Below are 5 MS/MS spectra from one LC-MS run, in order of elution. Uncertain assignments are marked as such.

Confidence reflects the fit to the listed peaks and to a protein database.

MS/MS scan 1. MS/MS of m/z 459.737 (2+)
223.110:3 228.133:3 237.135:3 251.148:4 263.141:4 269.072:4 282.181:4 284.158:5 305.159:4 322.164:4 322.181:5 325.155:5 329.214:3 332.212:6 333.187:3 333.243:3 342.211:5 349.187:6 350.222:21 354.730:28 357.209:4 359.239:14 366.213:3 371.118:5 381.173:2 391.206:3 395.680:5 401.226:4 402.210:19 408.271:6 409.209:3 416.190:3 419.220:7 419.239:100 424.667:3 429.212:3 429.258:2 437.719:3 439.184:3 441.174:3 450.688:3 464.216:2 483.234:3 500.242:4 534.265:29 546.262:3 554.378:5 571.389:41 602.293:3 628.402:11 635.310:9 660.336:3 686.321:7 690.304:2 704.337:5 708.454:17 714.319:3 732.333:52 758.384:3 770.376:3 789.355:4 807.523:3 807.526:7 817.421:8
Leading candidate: TLS(-h2o)TDPFR 85%
Modified residues: dehydration on S3
Share of listed intensity explained: 37%
Fragment assignments: 284.158 [b3] | 305.159 [y2-NH3] | 322.181 [y2] | 401.226 [y3-H2O] | 402.210 [y3-NH3] | 409.209 [y7²⁺] | 419.239 [y3] | 500.242 [b5] | 534.265 [y4] | 635.310 [y5] | 686.321 [y6-H2O] | 704.337 [y6] | 817.421 [y7]

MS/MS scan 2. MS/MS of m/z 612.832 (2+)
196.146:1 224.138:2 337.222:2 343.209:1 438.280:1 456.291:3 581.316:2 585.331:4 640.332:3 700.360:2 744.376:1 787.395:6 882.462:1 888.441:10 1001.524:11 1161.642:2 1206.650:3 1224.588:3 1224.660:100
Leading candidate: no reliable match

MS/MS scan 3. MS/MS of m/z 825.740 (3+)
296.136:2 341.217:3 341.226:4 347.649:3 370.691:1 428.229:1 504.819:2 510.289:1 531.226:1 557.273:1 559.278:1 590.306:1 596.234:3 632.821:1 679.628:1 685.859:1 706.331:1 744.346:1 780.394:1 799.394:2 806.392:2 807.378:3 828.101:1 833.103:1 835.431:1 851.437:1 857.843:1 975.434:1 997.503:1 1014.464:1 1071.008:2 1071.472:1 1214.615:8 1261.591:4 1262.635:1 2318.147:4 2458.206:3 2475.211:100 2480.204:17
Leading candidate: GTHN(deam)GQPIPMAGVPQHAAEAYLSK 80%; or GTHNGQ(deam)PIPMAGVPQHAAEAYLSK 10%
Positional isomers that this scan does not fully resolve.
Fragment assignments for the first candidate: 296.136 [b3] | 510.289 [y4] | 559.278 [y10²⁺] | 596.234 [b6] | 685.859 [y13²⁺] | 806.392 [b8] | 835.431 [y16²⁺] | 1214.615 [y11] | 1261.591 [b13] | 2475.211 [prec]

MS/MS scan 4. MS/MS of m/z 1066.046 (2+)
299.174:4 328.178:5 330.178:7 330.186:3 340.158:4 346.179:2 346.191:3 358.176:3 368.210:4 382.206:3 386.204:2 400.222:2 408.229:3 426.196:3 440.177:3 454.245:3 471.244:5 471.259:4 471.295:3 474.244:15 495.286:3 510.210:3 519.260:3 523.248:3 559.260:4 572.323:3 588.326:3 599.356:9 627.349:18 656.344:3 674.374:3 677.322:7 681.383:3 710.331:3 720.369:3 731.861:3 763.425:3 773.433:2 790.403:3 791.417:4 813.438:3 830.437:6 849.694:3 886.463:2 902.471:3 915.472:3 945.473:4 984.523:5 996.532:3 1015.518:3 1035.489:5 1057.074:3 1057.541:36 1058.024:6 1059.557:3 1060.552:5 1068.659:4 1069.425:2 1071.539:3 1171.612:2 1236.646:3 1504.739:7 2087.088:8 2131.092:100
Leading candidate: GAISAAGVYNGVSAT(-h2o)GVSIGAGGGR 35%
Fragment assignments: 299.174 [internal-AAGV] | 346.179 [y4] | 382.206 [b5-H2O] | 400.222 [b5] | 471.259 [b6] | 474.244 [y6] | 599.356 [a8] | 627.349 [b8] | 656.344 [y8-H2O] | 773.433 [y9] | 790.403 [b9] | 830.437 [y10] | 945.473 [y22²⁺] | 984.523 [y12] | 1057.541 [prec-NH3²⁺] | 1060.552 [b12] | 1071.539 [y13] | 1504.739 [y17] | 2131.092 [prec]

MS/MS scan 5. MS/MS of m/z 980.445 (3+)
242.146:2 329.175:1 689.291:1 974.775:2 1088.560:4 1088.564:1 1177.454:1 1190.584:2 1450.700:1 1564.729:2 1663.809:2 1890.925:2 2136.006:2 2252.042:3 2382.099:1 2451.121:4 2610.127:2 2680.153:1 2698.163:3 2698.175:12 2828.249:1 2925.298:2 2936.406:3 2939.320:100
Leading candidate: LQSC(cam)AEDNMQVVNC(cam)TTPANYFHALR 90%
Modified residues: carbamidomethylation on C4 and carbamidomethylation on C14
Share of listed intensity explained: 86%
Fragment assignments: 242.146 [b2] | 689.291 [b6] | 974.775 [prec-NH3³⁺] | 1088.564 [y9] | 1177.454 [b10] | 1450.700 [y12] | 1564.729 [y13] | 1663.809 [y14] | 1890.925 [y16] | 2136.006 [y18] | 2451.121 [y21] | 2680.153 [y23-H2O] | 2698.175 [y23] | 2939.320 [prec]

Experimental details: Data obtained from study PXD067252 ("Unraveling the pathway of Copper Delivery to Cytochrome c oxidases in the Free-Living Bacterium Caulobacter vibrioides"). Organism(s): Caulobacter vibrioides NA1000. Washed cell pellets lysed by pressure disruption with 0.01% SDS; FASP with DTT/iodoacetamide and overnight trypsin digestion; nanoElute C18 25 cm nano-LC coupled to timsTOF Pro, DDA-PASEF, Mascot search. The sample: strain: NA1000; material: whole cells. The proteins had been digested by trypsin. Data were collected on timsTOF Pro.